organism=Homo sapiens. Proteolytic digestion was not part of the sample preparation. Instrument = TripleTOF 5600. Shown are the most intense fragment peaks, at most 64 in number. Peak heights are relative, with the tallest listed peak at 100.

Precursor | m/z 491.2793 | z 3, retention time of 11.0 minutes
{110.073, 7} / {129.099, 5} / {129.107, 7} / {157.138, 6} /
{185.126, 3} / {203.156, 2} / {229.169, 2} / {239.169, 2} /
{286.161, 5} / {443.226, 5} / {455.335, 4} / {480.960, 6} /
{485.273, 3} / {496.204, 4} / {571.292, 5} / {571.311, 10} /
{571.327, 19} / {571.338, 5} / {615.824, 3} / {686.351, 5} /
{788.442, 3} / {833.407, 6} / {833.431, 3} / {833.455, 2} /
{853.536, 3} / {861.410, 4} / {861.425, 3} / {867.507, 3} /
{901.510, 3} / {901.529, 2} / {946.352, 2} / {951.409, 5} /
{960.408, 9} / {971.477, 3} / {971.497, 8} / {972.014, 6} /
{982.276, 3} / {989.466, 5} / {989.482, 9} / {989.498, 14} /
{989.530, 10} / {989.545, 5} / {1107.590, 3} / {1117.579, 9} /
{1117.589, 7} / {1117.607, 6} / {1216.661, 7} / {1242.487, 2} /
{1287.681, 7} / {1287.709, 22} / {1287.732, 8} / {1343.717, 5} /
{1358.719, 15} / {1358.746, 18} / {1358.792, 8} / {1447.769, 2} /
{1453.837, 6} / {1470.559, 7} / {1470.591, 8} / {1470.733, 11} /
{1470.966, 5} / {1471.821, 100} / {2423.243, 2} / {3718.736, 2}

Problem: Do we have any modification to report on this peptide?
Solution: No, none to report.

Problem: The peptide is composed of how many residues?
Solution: 13 amino acid residues.

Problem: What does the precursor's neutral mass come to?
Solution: Subtract 1.00728 from the m/z and multiply the result by 3: 1470.816 Da.

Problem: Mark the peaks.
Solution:
  110.073 H immonium
  129.099 y1-18
  157.138 a2
  185.126 b2
  286.161 y4^2
  485.273 parent-18^3
  571.311 y4
  686.351 y5
  833.407 y6
  901.510 b9
  971.497 y8-18
  989.498 y8
  1117.589 y9
  1216.661 y10
  1287.709 y11
  1358.746 y12
  1471.821 parent

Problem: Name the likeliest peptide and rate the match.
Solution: IAAVKGVFDHRMK [99%]

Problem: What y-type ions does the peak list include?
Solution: y4, y5, y6, y8, y9, y10, y11 and y12.

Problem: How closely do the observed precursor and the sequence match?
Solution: Taking 491.2783 as the calculated m/z, the error equals +2.1 ppm.

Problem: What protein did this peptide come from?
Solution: Sorting nexin-2 (SNX2, O60749), residues 400 to 412.

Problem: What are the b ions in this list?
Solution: b2 and b9.